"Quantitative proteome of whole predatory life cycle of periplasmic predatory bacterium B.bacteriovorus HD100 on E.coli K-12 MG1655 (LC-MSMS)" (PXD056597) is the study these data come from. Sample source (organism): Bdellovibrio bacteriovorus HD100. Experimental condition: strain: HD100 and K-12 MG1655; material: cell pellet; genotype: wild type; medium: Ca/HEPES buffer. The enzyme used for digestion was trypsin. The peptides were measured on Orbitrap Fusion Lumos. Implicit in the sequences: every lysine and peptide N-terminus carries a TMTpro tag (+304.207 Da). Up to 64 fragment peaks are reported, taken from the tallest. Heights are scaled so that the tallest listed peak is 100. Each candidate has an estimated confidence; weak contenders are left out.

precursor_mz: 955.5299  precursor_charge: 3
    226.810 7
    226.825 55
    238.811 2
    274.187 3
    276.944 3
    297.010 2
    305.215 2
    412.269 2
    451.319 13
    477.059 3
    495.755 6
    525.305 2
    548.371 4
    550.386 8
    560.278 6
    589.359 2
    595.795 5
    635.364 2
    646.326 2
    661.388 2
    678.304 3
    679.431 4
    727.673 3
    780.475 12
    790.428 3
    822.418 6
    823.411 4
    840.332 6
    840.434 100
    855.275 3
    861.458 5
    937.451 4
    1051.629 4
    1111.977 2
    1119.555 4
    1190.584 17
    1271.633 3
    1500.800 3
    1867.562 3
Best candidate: IENEAEEAPVLSQVATVTEVK (prob. 99%)
PTMs: only the fixed ones | Elemental formula: C113[13C]14H212N26[15N]4O43 | Precursor mass error: +0.1 ppm | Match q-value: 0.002 | From protein: Porin (Bd0574, Q6MQA4) | Position in protein: 41-61 | Species: Bdellovibrio bacteriovorus
Interpreted peaks: 305.215 (tag ion), 451.319 (y1), 525.305 (PVLSQ internal), 550.386 (y2), 661.388 (b3), 679.431 (y3), 780.475 (y4), 790.428 (b4), 861.458 (b5), 1051.629 (y7), 1119.555 (b7), 1190.584 (b8)